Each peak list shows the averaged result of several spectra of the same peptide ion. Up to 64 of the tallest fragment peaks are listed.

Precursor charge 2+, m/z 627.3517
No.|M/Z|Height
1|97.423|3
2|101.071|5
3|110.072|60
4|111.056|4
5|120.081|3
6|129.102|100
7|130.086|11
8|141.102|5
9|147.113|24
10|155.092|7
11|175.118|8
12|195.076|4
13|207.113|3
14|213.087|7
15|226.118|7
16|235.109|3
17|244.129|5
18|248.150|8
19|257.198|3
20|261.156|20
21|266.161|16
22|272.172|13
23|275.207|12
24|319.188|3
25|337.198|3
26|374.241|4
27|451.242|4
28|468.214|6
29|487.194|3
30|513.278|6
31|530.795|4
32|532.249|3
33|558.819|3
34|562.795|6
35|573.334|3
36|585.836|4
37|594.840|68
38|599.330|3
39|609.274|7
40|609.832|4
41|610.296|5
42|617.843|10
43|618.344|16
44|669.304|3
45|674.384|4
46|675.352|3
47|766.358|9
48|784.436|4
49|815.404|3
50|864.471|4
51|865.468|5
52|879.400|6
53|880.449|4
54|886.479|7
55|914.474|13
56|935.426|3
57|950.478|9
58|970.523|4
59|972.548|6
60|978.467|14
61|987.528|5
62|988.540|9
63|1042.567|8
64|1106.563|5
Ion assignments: 147.113: y1 | 261.156: y2 | 374.241: y3 | 573.334: y5 | 674.384: y6 | 988.540: y9 | 558.819: y10²⁺ | 266.161: b2 | 337.198: b3 | 451.242: b4 | 129.102: y1-H2O | 130.086: y1-NH3 | 244.129: y2-NH3 | 970.523: y9-H2O | 248.150: b2-H2O | 319.188: b3-H2O | 618.344: prec-H2O²⁺ | 101.071: Imm-Q | 110.072: Imm-H
Ranked matches: {"HKANL[+15.9949]TAQINK": 0.99}
Modified residues: oxidation on L5
Formula: C53H92N18O17
Calculated monoisotopic mass: 1252.6888 Da
Intensity explained: 48%

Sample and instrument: This sample is of Escherichia coli origin. Fragment ions were generated by HCD.